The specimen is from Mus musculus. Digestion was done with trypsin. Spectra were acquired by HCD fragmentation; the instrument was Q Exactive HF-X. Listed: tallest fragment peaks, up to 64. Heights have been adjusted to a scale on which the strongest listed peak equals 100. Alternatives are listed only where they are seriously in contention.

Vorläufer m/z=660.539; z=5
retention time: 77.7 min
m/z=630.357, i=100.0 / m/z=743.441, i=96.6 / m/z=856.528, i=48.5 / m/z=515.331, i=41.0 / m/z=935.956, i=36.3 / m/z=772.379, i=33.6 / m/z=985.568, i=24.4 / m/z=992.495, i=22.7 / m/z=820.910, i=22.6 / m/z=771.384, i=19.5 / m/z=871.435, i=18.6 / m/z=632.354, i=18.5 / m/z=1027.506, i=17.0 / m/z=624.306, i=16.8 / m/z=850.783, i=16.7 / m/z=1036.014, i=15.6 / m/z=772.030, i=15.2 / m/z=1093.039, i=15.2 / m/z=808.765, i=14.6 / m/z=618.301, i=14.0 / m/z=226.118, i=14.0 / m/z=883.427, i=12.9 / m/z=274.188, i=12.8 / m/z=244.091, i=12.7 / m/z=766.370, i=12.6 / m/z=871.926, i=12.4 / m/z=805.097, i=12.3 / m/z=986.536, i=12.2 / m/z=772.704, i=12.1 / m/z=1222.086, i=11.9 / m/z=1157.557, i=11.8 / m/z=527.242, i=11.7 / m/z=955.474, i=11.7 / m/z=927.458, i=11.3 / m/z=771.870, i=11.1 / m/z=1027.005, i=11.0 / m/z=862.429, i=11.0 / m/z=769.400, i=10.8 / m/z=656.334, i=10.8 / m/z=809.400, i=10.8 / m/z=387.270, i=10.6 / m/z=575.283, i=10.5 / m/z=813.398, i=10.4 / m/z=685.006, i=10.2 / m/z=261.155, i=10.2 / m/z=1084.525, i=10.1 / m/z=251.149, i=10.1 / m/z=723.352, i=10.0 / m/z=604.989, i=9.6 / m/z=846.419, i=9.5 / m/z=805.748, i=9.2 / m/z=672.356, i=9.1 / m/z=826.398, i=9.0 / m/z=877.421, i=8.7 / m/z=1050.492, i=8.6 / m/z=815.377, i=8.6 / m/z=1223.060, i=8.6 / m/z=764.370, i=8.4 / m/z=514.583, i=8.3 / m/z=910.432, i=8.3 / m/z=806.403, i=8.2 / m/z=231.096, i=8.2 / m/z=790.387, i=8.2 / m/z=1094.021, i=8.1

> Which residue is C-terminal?
Residue: arginine (R).

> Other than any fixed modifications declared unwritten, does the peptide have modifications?
Modifications to report: none.

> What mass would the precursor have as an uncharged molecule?
3297.659 Da, obtained as 5 × (m/z − 1.00728).

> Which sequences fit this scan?
TDKPRLEDKDDLDVTELSNEELLDQLVR
Match probability: 0.99
Not ruled out: none in contention

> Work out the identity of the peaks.
y2	274.188
y3	387.270
y4	515.331
y5	630.357
y6	743.441
y7	856.528
y8	985.568
b13^2+	771.384
b13^3+	514.583
b14^2+	820.910
b15^2+	871.435
b16^2+	935.956
b16^3+	624.306
b17^2+	992.495
b18^2+	1036.014
b19^2+	1093.039
b20^2+	1157.557
b21^2+	1222.086
b15-H2O^2+	862.429
b18-H2O^2+	1027.005
b18-NH3^2+	1027.506
b19-NH3^2+	1084.525
int TE	231.096
int NE	244.091

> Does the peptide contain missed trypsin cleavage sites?
Yes, 2; the enzyme did not cut after R5 and K9.

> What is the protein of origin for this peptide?
Lamina-associated polypeptide 2, isoforms alpha/zeta (Tmpo, Q61033), residues 98 to 125.

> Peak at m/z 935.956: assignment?
Identity of m/z 935.956: b16^2+ - the first 16 residues (TDKPRLEDKDDLDVTE), charge 2+.